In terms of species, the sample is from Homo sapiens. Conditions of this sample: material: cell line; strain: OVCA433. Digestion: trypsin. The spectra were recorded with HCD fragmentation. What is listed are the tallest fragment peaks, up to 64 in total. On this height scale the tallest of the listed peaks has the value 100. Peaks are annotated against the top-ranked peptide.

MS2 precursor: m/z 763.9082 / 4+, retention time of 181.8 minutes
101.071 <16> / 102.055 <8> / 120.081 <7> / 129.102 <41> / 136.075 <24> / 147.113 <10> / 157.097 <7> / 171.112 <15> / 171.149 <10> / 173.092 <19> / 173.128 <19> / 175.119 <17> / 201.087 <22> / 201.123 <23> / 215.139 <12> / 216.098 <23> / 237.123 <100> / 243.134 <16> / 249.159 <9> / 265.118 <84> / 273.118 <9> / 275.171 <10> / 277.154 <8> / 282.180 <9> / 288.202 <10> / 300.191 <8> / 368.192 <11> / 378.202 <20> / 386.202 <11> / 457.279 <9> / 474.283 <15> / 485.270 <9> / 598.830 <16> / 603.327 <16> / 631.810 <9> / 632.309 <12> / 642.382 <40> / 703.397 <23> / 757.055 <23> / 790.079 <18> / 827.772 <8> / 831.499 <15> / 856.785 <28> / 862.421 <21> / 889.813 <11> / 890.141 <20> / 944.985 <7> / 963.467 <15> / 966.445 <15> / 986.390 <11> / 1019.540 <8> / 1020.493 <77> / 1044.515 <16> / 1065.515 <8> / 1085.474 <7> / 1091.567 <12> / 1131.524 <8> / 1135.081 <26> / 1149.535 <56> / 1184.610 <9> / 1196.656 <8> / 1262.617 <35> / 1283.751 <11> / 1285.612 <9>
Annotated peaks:
147.113 → y1+ +K
703.397 → y7+
831.499 → y8+ +K
1283.751 → y12+
642.382 → y12++
1019.540 → y19++
1091.567 → y21++ +GS
1135.081 → y22++ +S
757.055 → y22+++
1184.610 → y23++ +V
790.079 → y23+++
827.772 → y24+++ +L
856.785 → y25+++ +S
889.813 → y26+++ +V
171.112 → b2+ +LG
386.202 → b4+ +SQ
485.270 → b5+ +V
129.102 → y1-H2O+
201.123 → y2-NH3+
368.192 → b4-H2O+
457.279 → a5+
273.118 → internal GSQ
282.180 → internal VSL-H2O
300.191 → internal VSL
101.071 → imm(Q)
102.055 → imm(E)
136.075 → imm(Y)
890.141 → y26+++ M+1
Peptide call: LGSQVSLVSGSSSSSKYDPEILKAEIATAK
Confidence: 0.90
Modified residues: none; Chemical formula: C132H222N34O48; Calculated mass: 3051.5976 Da; Precursor error: +2.0 ppm; Intensity explained: 38%; Cleavages seen: 12 of 29; Protein match: Protein KIBRA (WWC1, Q8IX03); Residues: 139-168; Order not shown by the fragments: L1-G2, S3-Q4, G10-S11, S12-D18, P19-L22, A24-A29